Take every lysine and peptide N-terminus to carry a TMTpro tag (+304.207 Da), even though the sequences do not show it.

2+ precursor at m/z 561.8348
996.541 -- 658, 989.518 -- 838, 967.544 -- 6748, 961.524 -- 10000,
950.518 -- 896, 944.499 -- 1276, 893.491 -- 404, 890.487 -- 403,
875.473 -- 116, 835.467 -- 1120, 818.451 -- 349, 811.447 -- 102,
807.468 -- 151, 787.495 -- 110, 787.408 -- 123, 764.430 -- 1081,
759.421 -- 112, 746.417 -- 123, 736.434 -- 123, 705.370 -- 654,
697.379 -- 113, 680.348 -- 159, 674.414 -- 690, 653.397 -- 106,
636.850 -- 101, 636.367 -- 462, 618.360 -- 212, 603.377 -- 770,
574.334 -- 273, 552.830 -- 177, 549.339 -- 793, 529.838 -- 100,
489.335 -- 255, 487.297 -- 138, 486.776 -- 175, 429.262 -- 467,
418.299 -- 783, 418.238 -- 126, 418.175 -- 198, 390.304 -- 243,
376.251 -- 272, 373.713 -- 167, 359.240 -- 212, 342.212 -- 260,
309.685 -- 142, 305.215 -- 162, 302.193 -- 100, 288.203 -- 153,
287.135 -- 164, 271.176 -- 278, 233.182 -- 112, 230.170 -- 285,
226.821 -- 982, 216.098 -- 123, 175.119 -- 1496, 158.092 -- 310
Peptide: LMSQALR
Probability: 75%
Runners-up: LMSQAIR, 25%
I/L variants: identical fragment masses.
Precursor neutral mass: 1121.655 Da
Fragment ions (first sequence):
* 158.09 = y1-NH3
* 175.12 = y1
* 271.18 = y2-NH3
* 287.14 = SQA internal
* 288.20 = y2
* 305.22 = intact tag
* 342.21 = y3-NH3
* 359.24 = y3
* 390.30 = a1
* 418.18 = MSQA internal
* 418.30 = b1
* 487.30 = y4
* 549.34 = b2
* 552.83 = precursor-H2O²⁺
* 574.33 = y5
* 618.36 = b3-H2O
* 636.37 = b3
* 705.37 = y6
* 736.43 = a4
* 746.42 = b4-H2O
* 764.43 = b4
* 807.47 = a5
* 835.47 = b5

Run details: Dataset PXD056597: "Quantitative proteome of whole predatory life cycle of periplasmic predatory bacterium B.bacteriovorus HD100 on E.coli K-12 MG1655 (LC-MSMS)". The sample was taken from Bdellovibrio bacteriovorus HD100. Sample conditions: strain: HD100 and K-12 MG1655; material: cell pellet; genotype: wild type; medium: Ca/HEPES buffer. Cleaved with trypsin. Spectra from Orbitrap Fusion Lumos.